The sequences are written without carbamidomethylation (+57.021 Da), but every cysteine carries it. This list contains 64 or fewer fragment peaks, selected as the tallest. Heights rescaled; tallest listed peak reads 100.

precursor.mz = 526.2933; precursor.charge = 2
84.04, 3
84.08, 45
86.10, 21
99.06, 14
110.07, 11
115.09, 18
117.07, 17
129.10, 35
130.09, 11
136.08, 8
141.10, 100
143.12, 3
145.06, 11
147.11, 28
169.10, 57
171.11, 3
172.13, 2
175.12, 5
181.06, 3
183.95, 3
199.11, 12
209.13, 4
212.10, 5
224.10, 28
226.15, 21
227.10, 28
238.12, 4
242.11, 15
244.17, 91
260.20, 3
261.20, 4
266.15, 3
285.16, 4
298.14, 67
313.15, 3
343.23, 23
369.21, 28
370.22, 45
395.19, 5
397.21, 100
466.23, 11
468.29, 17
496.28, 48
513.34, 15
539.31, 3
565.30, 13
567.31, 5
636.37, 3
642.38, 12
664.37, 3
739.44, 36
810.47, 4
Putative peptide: GSPAPEAVVPK (very strong, 99%)
PTMs: none
Monoisotopic mass: 1050.5710 Da
Share of listed intensity explained: 65%
Backbone bonds with an ion: 8 of 10
Precursor neutral mass: 1050.572 Da
Order not fixed by the main ion series: G1-S2, A7-V8
Assignments:
mz,ion
84.04,immonium E-H2O
84.08,immonium K-NH3
117.07,a2
129.10,y1-H2O
130.09,y1-NH3
145.06,b2
147.11,y1
224.10,b3-H2O
226.15,y2-H2O
242.11,b3
244.17,y2
266.15,internal PAP
285.16,a4
298.14,internal APE
313.15,b4
343.23,y3
370.22,y7(2+)
395.19,internal PAPE
397.21,internal PEAV
466.23,internal PAPEA
496.28,internal PEAVV
513.34,y5
565.30,internal PAPEAV
642.38,y6
739.44,y7
810.47,y8

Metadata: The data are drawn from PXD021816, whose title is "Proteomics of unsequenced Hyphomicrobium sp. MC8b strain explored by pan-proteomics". The sample is from Hyphomicrobium sp. MC8b. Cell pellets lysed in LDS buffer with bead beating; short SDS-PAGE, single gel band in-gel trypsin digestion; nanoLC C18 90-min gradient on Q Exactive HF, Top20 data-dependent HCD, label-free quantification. Protease used: trypsin. Recorded on Q Exactive HF.